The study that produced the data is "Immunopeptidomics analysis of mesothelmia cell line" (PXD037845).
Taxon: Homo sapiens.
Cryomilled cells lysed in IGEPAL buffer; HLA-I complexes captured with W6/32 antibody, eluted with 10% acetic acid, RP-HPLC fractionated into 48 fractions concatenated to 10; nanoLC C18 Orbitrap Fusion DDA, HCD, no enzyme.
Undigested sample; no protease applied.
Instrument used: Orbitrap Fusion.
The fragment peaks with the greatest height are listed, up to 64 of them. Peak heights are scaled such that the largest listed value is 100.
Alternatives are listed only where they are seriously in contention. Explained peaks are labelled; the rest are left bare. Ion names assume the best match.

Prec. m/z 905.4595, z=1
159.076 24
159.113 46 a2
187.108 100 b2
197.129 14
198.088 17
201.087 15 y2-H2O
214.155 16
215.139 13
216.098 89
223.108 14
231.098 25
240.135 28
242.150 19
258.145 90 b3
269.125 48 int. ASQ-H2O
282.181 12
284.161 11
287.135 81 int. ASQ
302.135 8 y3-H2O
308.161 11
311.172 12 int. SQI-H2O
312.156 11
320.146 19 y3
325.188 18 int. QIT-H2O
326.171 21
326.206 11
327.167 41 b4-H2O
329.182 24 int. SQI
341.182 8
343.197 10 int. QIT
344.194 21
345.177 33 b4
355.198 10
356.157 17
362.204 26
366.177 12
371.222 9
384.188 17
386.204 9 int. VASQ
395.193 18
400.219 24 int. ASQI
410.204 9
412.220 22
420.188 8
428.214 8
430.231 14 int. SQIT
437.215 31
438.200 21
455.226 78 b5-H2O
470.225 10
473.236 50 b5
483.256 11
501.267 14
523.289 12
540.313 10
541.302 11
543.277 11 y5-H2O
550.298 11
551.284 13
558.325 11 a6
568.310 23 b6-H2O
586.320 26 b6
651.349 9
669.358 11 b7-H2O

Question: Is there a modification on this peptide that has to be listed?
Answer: No, nothing to report.

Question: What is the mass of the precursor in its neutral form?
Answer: Taking the proton mass 1.00728 off the m/z and then multiplying by 1 gives 904.452 Da.

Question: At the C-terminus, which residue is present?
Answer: Alanine (A).

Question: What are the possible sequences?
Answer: SVASQITEA (99%)

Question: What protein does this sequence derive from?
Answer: CCR4-NOT transcription complex subunit 11 (CNOT11, Q9UKZ1), residues 259 to 267.

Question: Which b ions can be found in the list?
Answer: b2, b3, b4, b5 and b6.